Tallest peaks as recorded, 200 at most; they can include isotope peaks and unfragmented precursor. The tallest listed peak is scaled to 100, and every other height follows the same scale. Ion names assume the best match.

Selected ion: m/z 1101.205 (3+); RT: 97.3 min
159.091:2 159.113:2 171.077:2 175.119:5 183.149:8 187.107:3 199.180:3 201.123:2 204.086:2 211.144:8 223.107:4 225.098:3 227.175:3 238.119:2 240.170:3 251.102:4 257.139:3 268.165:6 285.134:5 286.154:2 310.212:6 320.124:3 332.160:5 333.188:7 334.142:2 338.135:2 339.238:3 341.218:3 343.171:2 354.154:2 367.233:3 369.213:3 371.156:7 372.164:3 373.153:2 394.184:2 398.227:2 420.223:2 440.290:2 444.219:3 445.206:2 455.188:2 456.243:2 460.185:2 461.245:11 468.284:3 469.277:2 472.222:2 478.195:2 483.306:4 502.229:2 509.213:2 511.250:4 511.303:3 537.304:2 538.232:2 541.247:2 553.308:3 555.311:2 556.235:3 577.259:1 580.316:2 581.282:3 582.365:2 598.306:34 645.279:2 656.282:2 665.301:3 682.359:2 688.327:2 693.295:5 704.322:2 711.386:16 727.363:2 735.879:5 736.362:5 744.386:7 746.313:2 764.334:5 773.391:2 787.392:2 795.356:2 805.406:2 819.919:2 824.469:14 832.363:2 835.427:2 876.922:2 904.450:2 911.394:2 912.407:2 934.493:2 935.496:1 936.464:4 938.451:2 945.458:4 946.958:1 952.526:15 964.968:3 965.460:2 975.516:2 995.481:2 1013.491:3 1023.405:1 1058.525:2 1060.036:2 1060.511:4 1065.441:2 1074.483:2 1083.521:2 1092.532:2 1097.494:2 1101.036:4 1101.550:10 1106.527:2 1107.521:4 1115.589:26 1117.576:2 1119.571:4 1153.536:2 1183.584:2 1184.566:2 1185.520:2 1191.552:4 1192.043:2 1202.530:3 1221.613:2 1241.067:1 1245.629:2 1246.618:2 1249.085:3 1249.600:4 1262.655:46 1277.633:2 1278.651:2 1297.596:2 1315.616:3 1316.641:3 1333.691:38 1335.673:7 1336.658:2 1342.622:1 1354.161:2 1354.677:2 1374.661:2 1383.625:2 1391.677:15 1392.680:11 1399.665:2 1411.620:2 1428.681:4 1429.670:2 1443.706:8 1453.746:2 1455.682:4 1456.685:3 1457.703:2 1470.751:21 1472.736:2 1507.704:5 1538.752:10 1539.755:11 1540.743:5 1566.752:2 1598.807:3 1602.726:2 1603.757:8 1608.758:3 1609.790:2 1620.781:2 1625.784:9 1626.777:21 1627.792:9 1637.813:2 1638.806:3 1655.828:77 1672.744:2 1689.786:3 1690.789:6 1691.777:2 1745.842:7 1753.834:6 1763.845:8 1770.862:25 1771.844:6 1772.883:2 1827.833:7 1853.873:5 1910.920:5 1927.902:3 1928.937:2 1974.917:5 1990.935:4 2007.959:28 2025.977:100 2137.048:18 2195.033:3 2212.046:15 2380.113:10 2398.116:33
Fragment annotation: 175.12 y_1 | 333.19 y_3 | 461.25 y_4 | 598.31 y_5 | 711.39 y_6 | 824.47 y_7 | 952.53 y_8 | 1115.59 y_9 | 1262.66 y_10 | 1333.69 y_11 | 1470.75 y_12 | 735.88 y_12++ | 1598.81 y_13 | 1655.83 y_14 | 1770.86 y_15 | 936.46 y_16++ | 1928.94 y_17 | 964.97 y_17++ | 2025.98 y_18 | 1013.49 y_18++ | 2212.05 y_20 | 1106.53 y_20++ | 2398.12 y_21 | 1249.09 y_22++ | 1354.16 y_24++ | 187.11 b_2 | 805.41 b_8 | 444.22 y_4-NH3 | 581.28 y_5-NH3 | 1245.63 y_10-NH3 | 727.36 y_12-NH3++ | 1637.81 y_14-H2O | 1638.81 y_14-NH3 | 1753.83 y_15-NH3 | 876.92 y_15-H2O++ | 1910.92 y_17-H2O | 2007.96 y_18-H2O | 2195.03 y_20-NH3 | 2380.11 y_21-H2O | 332.16 b_3-H2O | 577.26 b_6-H2O | 787.39 b_8-H2O | 159.11 a_2 | 183.15 int. PI-CO | 199.18 int. LI-CO | 211.14 int. PI | 223.11 int. SY-CO | 227.18 int. LI | 251.10 int. SY | 268.17 int. GPI | 286.15 int. VW | 310.21 int. PIV | 320.12 int. SYS-H2O | 338.14 int. SYS | 367.23 int. GPIV | 369.21 int. TGPI | 371.16 int. PGTN[Deamidated] | 394.18 int. GQHA | 553.31 int. PIVWG | 556.24 int. PGTN[Deamidated]GQ | 159.09 imm W
Best candidate: VSYSTGPIVWGEPGTN[Deamidated]GQHAFYQLIHQGTR
Est. probability: 99%
PTMs: deamidation on N16 | Monoisotopic mass: 3300.5952 Da | Explained intensity: 58% | Cleavages seen: 22 of 29 | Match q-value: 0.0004 | Source protein: Glucose-6-phosphate isomerase (g.34573, A0A1B6EI91) | Position in protein: 180-209 | Residues whose order the peaks leave open: V1-S2, Y3-G6, P7-I8, G11-E12, G28-T29

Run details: Recorded for this sample: organism: Cuerna striata; material: spermatostyles (pooled from several males); extract: SDS-PAGE gel slice, in-gel tryptic digest; fraction: gel slice 3. Proteolysis: trypsin. Acquisition instrument: Orbitrap Fusion Lumos.